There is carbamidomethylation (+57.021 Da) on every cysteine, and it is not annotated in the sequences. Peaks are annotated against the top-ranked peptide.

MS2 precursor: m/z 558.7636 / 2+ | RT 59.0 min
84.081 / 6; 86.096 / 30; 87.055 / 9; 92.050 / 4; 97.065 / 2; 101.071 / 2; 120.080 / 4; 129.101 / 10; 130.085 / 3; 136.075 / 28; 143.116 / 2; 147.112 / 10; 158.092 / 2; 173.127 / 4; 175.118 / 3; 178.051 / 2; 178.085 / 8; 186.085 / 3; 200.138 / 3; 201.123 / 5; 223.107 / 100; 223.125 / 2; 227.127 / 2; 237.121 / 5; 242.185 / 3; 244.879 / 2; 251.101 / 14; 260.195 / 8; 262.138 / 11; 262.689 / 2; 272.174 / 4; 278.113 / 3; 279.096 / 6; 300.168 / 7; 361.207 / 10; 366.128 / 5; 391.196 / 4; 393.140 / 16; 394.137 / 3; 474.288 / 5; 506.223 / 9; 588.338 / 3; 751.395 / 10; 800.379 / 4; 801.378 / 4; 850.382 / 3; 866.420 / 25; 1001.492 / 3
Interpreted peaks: 147.112 y1 +K | 262.138 y2 +D | 361.207 y3 +V | 474.288 y4 +L | 588.338 y5 +N | 751.395 y6 +Y | 866.420 y7 +D | 251.101 b2 +SY | 366.128 b3 +D | 129.101 y1-H2O | 130.085 y1-NH3 | 223.107 a2 | 278.113 internal-YN | 279.096 internal-YD | 391.196 internal-YNL | 393.140 internal-DYN | 506.223 internal-DYNL | 84.081 K-NH3 immonium | 86.096 L/I immonium | 87.055 N immonium | 136.075 Y immonium
Shortlist:
1) SYDYNLVDK	99%
Modified residues: none
Monoisotopic mass: 1115.5135 Da
Backbone bonds with an ion: 7 of 8
Measured neutral mass: 1115.513 Da
Stretches of unproven order: S1-Y2

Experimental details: The sample: organism: bacterioplankton community (unclassified bacteria); material: seawater, 0.2-3 µm filter fraction (free-living bacteria); setting: coastal North Sea, 1 m depth, spring phytoplankton bloom; time: sampling day 7; time of day: 9 pm (late); fraction: gel slice 20. Digestion enzyme: trypsin. Tandem mass spectra were obtained on Q Exactive by means of HCD fragmentation.